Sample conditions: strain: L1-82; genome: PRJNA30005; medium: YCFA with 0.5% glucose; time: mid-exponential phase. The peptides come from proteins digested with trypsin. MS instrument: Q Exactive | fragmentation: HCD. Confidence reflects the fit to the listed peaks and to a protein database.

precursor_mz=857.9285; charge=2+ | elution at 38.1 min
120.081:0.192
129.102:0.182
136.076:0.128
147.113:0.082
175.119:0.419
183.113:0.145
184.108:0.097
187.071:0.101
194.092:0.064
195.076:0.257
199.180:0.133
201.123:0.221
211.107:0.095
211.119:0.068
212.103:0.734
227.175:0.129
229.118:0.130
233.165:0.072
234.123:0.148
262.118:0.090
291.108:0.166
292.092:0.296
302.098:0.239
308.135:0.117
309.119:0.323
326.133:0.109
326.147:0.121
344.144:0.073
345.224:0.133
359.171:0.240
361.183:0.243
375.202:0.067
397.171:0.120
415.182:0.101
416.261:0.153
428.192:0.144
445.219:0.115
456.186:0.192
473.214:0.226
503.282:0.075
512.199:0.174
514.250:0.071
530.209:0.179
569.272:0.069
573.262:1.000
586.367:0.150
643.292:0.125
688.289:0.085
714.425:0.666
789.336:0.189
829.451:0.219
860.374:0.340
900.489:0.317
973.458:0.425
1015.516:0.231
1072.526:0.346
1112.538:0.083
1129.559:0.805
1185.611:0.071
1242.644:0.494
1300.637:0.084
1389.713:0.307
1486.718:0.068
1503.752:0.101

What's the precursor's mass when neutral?
1713.842 Da, obtained as 2 × (m/z − 1.00728).

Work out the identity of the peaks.
y1 175.119 | y3 345.224 | y4 416.261 | y6 586.367 | y8 714.425 | y9 829.451 | y10 900.489 | y11 1015.516 | y12 1129.559 | y13 1242.644 | y14 1389.713 | y15 1503.752 | b2 212.103 | b3 326.147 | b4 473.214 | y12-NH3 1112.538 | y15-NH3 1486.718 | b2-H2O 194.092 | b2-NH3 195.076 | b3-H2O 308.135 | b3-NH3 309.119 | b4-NH3 456.186 | b5-NH3 569.272 | a2 184.108 | a4 445.219 | internal DA 187.071 | internal NF-CO 234.123 | internal NF 262.118 | internal DAD 302.098 | internal PNF 359.171 | internal NFI 375.202 | immonium F 120.081

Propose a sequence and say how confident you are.
NPNFINDADGAGIAGLR
Confidence: 99%
Other possibilities: none close

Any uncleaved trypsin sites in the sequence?
No, none.

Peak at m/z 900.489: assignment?
The signal at m/z 900.489 corresponds to y10, namely the last 10 residues (ADGAGIAGLR), charge 1+.